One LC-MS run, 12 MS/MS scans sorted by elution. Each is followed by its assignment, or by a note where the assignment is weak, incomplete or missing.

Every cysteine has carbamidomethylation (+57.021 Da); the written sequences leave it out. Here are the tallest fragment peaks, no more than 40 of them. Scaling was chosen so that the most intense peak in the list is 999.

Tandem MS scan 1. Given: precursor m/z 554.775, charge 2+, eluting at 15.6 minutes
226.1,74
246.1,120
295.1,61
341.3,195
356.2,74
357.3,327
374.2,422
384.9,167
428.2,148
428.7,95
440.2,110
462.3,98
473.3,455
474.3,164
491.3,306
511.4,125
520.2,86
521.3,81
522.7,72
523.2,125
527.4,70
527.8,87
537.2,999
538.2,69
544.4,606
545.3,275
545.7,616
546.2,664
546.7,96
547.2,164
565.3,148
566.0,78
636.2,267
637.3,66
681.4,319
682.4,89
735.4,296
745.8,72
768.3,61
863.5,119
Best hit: not identified

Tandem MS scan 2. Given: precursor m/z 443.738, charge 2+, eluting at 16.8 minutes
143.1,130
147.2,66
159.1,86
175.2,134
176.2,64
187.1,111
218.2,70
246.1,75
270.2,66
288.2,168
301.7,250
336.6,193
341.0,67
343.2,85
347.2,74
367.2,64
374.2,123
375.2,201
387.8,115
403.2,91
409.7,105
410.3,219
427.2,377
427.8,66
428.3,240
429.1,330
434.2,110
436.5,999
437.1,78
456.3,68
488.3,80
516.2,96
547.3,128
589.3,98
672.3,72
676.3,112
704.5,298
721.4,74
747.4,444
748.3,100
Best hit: unidentified

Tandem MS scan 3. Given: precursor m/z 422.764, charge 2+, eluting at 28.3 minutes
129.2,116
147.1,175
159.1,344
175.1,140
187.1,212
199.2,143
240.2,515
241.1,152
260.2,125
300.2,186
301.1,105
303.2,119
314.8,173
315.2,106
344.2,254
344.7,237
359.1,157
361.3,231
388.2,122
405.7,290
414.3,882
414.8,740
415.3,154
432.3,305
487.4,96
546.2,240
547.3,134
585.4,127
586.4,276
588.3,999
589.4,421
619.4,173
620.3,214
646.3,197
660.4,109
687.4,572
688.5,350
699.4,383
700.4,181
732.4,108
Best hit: QKSAGLLK (fairly confident)
PTMs: none
Calculated mass: 843.5178 Da
Explained intensity: 26%
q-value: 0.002
Order not fixed by the main ion series: Q1-K2, A4-L6
Fragment ions: 588.3 y6; 240.2 b2-NH3; 589.4 y6 13C; 344.2 b3; 147.1 y1; 585.4 b6; 260.2 y2; 129.2 y1-H2O

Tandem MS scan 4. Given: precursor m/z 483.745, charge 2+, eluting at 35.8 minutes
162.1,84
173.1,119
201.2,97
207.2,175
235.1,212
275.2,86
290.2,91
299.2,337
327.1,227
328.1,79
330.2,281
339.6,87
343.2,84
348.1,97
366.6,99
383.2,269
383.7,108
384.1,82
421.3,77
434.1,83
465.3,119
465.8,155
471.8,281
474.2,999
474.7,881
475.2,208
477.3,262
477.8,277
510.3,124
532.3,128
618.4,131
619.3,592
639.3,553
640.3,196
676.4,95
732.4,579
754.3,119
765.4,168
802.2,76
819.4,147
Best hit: FSISQEQK (fairly confident)
PTMs: none
Calculated mass: 965.4818 Da
Explained intensity: 37%
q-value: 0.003
Order not fixed by the main ion series: Q5-E6, Q7-K8
Fragment ions: 474.7 parent-H2O(2+); 619.3 y5; 732.4 y6; 330.2 b3-H2O; 235.1 b2; 207.2 a2; 819.4 y7; 532.3 y4; 348.1 b3; 275.2 y2; 802.2 b7-H2O

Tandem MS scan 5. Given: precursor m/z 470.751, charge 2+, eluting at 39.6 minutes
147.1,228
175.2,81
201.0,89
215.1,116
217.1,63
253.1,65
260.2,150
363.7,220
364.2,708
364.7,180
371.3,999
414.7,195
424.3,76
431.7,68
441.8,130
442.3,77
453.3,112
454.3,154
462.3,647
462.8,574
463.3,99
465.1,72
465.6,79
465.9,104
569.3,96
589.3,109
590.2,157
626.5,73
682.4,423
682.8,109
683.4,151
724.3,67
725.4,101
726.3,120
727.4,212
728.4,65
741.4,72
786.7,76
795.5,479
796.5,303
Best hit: no confident match

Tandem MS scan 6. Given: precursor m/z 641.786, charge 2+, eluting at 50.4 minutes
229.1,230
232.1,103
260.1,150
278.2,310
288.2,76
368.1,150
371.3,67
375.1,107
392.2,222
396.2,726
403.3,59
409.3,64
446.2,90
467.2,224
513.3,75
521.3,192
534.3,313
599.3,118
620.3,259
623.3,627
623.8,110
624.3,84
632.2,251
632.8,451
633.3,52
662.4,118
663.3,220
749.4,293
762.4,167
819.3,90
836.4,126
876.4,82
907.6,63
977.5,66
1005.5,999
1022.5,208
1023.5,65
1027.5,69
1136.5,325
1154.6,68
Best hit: unknown

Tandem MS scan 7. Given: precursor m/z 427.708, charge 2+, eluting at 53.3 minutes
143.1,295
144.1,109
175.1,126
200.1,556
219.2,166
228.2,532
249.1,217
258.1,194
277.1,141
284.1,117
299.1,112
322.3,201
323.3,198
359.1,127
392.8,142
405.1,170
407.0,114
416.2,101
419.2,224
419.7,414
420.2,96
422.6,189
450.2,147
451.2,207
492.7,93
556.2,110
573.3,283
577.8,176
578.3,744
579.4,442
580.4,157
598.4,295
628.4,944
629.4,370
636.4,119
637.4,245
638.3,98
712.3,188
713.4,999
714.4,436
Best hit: not identified

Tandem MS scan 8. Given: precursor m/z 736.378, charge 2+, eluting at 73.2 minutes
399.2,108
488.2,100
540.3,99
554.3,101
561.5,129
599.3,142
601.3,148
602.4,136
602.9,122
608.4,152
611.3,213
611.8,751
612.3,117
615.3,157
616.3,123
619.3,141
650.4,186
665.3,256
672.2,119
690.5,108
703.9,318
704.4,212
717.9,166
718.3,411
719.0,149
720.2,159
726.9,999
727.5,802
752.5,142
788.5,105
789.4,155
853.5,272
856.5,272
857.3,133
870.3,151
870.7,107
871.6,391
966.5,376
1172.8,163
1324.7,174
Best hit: TAFSVLTSGSTSVSK (fairly confident)
PTMs: none
Calculated mass: 1470.7566 Da
Explained intensity: 31%
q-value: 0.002
Order not fixed by the main ion series: T1-A2, F3-V5, S10-K15
Fragment ions: 726.9 parent-H2O(2+); 966.5 y10; 853.5 y9; 665.3 y7; 650.4 y13(2+); 789.4 b8-H2O; 608.4 y6; 601.3 b6-H2O; 752.5 y8; 619.3 b6

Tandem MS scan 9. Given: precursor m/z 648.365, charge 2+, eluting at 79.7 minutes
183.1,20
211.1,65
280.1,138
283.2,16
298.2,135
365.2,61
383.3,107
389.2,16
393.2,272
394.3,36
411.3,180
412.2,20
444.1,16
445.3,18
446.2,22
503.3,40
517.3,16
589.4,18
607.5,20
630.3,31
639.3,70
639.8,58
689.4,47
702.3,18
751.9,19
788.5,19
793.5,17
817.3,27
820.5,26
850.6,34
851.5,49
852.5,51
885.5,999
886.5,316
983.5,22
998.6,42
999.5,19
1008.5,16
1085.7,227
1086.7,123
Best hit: no reliable match

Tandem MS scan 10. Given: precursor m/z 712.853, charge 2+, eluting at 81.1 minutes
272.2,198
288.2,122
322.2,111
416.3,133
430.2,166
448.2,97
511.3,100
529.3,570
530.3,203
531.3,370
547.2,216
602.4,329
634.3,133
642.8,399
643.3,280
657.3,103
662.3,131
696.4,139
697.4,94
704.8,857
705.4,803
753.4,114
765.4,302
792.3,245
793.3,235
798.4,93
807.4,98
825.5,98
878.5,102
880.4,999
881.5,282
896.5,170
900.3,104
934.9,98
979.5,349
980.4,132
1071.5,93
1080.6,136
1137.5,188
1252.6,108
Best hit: no reliable match

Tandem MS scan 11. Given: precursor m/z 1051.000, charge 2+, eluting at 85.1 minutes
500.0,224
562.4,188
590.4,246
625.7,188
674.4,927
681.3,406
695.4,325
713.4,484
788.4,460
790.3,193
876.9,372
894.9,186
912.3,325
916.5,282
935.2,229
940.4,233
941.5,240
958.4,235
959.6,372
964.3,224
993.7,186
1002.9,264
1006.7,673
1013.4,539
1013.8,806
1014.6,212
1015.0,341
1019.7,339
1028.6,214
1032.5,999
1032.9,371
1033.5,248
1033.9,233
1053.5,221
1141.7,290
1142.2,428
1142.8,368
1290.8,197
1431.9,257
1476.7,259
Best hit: not identified

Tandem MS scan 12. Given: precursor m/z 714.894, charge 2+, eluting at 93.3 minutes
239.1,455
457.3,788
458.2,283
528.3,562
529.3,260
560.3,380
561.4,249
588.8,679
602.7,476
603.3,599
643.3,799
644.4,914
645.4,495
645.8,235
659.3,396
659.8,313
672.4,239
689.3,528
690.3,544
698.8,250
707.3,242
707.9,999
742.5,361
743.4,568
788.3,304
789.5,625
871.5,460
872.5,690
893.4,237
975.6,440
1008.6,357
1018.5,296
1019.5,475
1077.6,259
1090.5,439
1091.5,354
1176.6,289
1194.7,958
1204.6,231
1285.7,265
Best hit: no reliable match

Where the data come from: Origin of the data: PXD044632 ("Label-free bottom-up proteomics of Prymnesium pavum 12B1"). Origin (species): Prymnesium parvum. Recorded for this sample: strain: 12B1; material: lyophilized cell pellet; extract: tryptic peptides (urea/SDS lysate). Proteolysis was carried out with trypsin. Run on Orbitrap Fusion, fragmented with CID. Fragment masses are of low resolution, good to about 0.5 m/z.